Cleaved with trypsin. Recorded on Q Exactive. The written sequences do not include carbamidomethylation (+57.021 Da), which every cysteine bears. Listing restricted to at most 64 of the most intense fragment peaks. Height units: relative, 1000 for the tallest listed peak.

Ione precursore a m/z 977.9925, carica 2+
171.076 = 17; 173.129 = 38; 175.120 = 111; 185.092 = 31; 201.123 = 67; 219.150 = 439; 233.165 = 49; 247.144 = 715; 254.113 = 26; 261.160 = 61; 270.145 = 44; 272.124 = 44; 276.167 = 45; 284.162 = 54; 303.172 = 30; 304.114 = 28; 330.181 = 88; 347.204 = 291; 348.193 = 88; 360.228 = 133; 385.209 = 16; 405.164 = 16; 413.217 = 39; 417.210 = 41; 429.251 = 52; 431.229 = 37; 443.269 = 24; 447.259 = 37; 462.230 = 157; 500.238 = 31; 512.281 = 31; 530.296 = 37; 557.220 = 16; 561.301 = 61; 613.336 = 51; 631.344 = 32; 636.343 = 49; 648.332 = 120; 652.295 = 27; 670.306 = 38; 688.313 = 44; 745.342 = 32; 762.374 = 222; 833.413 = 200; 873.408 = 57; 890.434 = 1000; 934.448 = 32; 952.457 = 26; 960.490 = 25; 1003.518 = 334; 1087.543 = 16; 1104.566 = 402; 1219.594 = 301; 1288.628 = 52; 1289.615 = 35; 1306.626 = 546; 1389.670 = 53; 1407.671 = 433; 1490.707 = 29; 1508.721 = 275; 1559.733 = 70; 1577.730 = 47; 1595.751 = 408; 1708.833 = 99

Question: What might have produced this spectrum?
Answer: VFLSTTSDTLGANSVDATR (prob. 0.99)

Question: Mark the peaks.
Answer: {"int LS-CO": 173.13, "y_1": 175.12, "int LS": 201.12, "a_2": 219.15, "int FL-CO": 233.17, "b_2": 247.14, "int FL": 261.16, "y_2": 276.17, "int TSD": 304.11, "y_3-NH3": 330.18, "y_3": 347.20, "int FLS": 348.19, "b_3": 360.23, "int TTSD": 405.16, "b_4-H2O": 429.25, "b_4": 447.26, "y_4": 462.23, "b_5-H2O": 530.30, "y_5": 561.30, "b_6-H2O": 631.34, "y_6": 648.33, "y_7-NH3": 745.34, "y_7": 762.37, "y_8": 833.41, "y_9-NH3": 873.41, "y_9": 890.43, "b_9-H2O": 934.45, "b_9": 952.46, "y_10": 1003.52, "y_11-NH3": 1087.54, "y_11": 1104.57, "y_12": 1219.59, "y_13": 1306.63, "y_14-H2O": 1389.67, "y_14": 1407.67, "y_15-H2O": 1490.71, "y_15": 1508.72, "y_16-H2O": 1577.73, "y_16": 1595.75, "y_17": 1708.83}

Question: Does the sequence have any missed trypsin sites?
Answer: Zero.